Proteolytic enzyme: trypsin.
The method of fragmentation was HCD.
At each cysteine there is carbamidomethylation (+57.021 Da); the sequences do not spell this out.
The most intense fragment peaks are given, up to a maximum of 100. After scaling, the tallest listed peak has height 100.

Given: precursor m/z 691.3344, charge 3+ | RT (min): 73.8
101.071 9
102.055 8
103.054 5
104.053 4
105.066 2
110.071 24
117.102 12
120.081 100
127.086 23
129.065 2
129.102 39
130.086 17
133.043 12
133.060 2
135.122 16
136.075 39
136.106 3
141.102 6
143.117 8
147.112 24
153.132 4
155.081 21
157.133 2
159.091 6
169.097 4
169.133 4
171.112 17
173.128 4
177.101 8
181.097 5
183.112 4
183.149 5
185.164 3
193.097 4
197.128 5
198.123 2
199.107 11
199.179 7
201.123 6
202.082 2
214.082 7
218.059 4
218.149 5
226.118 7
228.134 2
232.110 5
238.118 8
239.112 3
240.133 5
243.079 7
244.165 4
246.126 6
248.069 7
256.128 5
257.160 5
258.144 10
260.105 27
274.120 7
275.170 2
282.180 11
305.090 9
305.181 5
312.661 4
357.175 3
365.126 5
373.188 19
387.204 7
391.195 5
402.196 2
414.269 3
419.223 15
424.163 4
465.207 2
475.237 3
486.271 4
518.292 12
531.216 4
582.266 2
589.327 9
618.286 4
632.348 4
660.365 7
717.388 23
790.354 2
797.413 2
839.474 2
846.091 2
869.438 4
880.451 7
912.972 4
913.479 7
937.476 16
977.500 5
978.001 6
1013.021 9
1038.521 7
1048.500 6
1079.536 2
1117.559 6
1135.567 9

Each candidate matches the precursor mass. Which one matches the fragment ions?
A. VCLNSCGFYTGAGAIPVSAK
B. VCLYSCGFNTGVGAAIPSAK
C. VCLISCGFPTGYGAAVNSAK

C = VCLISCGFPTGYGAAVNSAK. Match counts for b and y ions: 6 for A, 6 for B and 16 for C.

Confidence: 99%
Fragment assignments: 101.07 internal-GA-CO, 120.08 Imm-F, 129.07 internal-GA, 129.10 y1-H2O, 130.09 y1-NH3, 133.04 Imm-C(cam), 136.08 Imm-Y, 143.12 internal-AV-CO, 147.11 y1, 171.11 internal-AV, 181.10 internal-PT-H2O, 199.11 internal-PT, 201.12 y2-NH3, 202.08 internal-NS, 218.06 internal-CG, 218.15 y2, 232.11 a2, 238.12 internal-PTG-H2O, 246.13 internal-CL-CO, 248.07 internal-SC, 256.13 internal-PTG, 260.11 b2, 274.12 internal-CL, 305.09 internal-SCG, 305.18 y3, 365.13 internal-CGF, 373.19 b3, 387.20 internal-CLI, 402.20 y4-NH3, 419.22 y4, 486.27 b4, 518.29 y5, 589.33 y6, 660.37 y7, 717.39 y8, 790.35 b7, 880.45 y9, 937.48 y10, 1038.52 y11, 1117.56 y12-H2O, 1135.57 y12